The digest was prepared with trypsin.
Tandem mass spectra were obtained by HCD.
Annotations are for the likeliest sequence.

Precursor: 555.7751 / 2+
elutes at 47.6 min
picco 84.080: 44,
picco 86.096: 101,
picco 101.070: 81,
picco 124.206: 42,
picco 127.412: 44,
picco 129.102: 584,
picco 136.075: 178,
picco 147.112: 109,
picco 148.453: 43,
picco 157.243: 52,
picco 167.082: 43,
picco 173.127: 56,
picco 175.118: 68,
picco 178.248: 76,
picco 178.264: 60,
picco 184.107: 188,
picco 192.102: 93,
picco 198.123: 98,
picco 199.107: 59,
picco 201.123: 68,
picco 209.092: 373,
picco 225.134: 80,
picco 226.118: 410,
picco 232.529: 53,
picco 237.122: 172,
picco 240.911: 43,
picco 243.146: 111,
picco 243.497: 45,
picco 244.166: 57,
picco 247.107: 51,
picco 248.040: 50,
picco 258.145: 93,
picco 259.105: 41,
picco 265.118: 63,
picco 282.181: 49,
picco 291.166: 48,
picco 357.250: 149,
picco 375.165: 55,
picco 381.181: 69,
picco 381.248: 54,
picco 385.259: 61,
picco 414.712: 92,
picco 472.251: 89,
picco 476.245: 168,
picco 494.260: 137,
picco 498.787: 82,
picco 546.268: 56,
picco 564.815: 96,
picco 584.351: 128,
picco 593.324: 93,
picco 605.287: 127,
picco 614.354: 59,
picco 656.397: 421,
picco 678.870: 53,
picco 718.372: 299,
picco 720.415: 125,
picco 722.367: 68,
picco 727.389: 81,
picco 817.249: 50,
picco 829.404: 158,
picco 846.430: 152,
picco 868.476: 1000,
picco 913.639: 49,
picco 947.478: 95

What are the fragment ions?
84.080 → imm K-NH3
86.096 → imm L/I
101.070 → imm Q
129.102 → y1-H2O
136.075 → imm Y
147.112 → y1
237.122 → a2
247.107 → b2-H2O
265.118 → b2
291.166 → y3
375.165 → b3-H2O
414.712 → y8-H2O²⁺
476.245 → y5
605.287 → y6
718.372 → y7
829.404 → y8-NH3
846.430 → y8
947.478 → y9

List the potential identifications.
1) YTQLEGQSGK	99%

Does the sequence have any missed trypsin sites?
No, none.

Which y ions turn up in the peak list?
y1, y3, y5, y6, y7, y8 and y9.

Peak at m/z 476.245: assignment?
m/z: 476.245 | Ion: y5 | Description: the last 5 residues (GQSGK), charge 1+

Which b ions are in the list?
b2.